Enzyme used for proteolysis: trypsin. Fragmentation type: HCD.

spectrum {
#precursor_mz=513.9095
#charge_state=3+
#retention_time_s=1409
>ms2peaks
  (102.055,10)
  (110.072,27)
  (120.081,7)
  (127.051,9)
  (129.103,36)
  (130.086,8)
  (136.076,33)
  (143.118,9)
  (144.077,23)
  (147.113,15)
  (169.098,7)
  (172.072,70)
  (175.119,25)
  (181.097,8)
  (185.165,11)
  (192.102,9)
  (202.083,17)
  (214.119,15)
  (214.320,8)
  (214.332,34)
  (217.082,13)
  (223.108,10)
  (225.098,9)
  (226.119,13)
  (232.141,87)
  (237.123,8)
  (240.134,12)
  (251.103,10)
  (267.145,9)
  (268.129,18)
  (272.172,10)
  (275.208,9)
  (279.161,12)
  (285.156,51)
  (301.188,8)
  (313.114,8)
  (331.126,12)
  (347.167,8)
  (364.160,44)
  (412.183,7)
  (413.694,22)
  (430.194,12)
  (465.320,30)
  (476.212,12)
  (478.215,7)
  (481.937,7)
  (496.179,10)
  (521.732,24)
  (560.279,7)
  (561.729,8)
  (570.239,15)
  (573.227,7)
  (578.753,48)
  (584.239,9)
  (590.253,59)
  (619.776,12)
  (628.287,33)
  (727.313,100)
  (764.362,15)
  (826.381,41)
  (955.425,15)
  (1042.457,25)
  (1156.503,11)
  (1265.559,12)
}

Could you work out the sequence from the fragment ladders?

The precursor sits at m/z 513.9095 with charge 3+, so the neutral mass is 1538.707 Da.

Stepping through the y ions from the C-terminus, beginning from water plus a proton (19.018):
y1 175.119: +156.101 = R
y2 232.141: +57.022 = G
y3 347.167: +115.026 = D
y4 476.212: +129.045 = E
y5 590.253: +114.041 = N
y6 727.313: +137.060 = H
y7 826.381: +99.068 = V
y8 955.425: +129.044 = E
y9 1042.457: +87.032 = S
y10 1156.503: +114.046 = N
Remaining mass between the last y ion and MH+: 383.21 = a gap (residues unknown)

b ladder, starting at 1.007 for a proton, read from the N-terminus:
b2 172.072: +171.065 = a gap, perhaps G + N
b3 285.156: +113.084 = L/I

Given the precursor mass, the b ion at 285.156 and the y ion at 1156.503 break bonds that are 99.06 apart: V

Sequence with mass gaps: <171.065>LVNSEVHNEDGR. Mass does not tell L from I, so L stands for either.

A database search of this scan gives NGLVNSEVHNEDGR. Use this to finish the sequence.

171.065 Da is NG, whose residues add up to 171.064.
Calculated mass 1538.707 Da; observed 1538.707 Da.

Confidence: 99%
Peaks accounted for: 102.055 immonium E, 110.072 immonium H, 144.077 a2, 172.072 b2, 175.119 y1, 202.083 internal NS, 214.119 internal VN, 217.082 internal SE, 232.141 y2, 267.145 b3-H2O, 268.129 b3-NH3, 285.156 b3, 313.114 internal NSE-H2O, 331.126 internal NSE, 347.167 y3, 364.160 y6^2, 413.694 y7^2, 430.194 internal VNSE, 476.212 y4, 478.215 y8^2, 496.179 internal HNED, 521.732 y9^2, 570.239 y10-NH3^2, 573.227 y5-NH3, 578.753 y10^2, 590.253 y5, 619.776 y11-NH3^2, 628.287 y11^2, 727.313 y6, 826.381 y7, 955.425 y8, 1042.457 y9, 1156.503 y10